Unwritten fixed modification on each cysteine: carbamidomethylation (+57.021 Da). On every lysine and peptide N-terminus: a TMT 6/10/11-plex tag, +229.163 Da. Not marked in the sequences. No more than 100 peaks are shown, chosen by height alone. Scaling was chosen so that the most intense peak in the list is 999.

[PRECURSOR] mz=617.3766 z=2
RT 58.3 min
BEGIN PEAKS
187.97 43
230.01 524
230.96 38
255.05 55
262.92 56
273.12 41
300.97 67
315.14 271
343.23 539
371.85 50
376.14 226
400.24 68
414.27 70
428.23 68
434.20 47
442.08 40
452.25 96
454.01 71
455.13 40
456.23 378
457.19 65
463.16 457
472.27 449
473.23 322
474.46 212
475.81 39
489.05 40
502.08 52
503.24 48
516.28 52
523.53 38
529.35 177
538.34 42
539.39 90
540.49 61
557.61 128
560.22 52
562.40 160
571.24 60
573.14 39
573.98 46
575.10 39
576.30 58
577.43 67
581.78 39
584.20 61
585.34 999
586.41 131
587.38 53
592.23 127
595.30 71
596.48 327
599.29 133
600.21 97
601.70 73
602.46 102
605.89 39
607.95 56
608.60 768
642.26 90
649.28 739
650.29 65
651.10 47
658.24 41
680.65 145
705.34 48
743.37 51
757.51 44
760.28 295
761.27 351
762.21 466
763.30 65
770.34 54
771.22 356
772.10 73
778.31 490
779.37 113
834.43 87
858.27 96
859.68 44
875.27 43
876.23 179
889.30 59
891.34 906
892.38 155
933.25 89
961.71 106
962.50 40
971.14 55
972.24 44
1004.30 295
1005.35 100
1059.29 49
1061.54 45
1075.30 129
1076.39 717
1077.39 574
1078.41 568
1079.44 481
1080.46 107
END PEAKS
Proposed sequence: LLEGESK (confident, 99%)
Mods: only the fixed ones
Monoisotopic mass: 1232.7382 Da
Precursor error: +0.4 ppm
Matched intensity: 43%
Protein: Plastin-1 (Pls1, Q3V0K9)
Neutral mass: 1232.739 Da
Ion assignments:
| m/z | ion |
|---|---|
| 585.34 | b3 |
| 891.34 | y6 |
| 608.60 | precursor-H2O²⁺ |
| 649.28 | y4 |
| 343.23 | b1 |
| 778.31 | y5 |
| 463.16 | y2 |
| 456.23 | b2 |
| 771.22 | b5 |
| 760.28 | y5-H2O |
| 315.14 | a1 |
| 376.14 | y1 |
| 892.38 | y6+i |
| 586.41 | b3+i |
| 592.23 | y3 |
| 779.37 | y5+i |
| 858.27 | b6 |
| 642.26 | b4 |
| 772.10 | b5+i |
| 428.23 | a2 |
| 457.19 | b2+i |
| 650.29 | y4+i |

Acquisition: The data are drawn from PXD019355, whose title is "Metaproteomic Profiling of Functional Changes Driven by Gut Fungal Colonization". The biological material was derived from Mus musculus. Sample conditions: material: jejunal tissue. Proteins were proteolysed with trypsin. The fragmentation method was CID, and the measurements were made on Orbitrap Fusion Lumos. Fragments were measured at unit resolution, so match them within 0.5 m/z.